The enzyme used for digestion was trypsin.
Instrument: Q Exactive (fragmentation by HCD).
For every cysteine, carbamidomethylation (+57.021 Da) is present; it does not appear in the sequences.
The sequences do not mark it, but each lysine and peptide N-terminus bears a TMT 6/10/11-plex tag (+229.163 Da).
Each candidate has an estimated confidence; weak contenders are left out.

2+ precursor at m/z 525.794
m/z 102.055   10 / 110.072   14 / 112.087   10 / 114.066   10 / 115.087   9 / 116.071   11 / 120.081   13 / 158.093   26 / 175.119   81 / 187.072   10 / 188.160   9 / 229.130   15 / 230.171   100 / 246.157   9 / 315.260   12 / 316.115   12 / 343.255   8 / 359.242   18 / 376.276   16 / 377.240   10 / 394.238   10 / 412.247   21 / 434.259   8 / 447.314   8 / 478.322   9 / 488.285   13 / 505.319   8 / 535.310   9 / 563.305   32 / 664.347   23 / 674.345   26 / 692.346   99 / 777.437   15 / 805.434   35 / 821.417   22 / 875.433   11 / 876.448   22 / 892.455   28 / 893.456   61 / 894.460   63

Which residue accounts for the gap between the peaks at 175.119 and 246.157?
Observed difference: 71.038. Matching residue: alanine (A). Residue mass: 71.037.

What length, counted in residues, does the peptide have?
Number of residues: 7.

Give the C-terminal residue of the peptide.
R, arginine.

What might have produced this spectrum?
FGEEIAR (near certain)

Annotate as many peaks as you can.
175.119	y1 +R
246.157	y2 +A
359.242	y3 +I
488.285	y4 +E
674.345	y6 +GE
377.240	b1 +F
434.259	b2 +G
563.305	b3 +E
692.346	b4 +E
805.434	b5 +I
158.093	y1-NH3
229.130	y2-NH3
535.310	a3
777.437	a5
187.072	internal-GE
316.115	internal-GEE
102.055	imm E
112.087	imm R-NH3
120.081	imm F
230.171	tag ion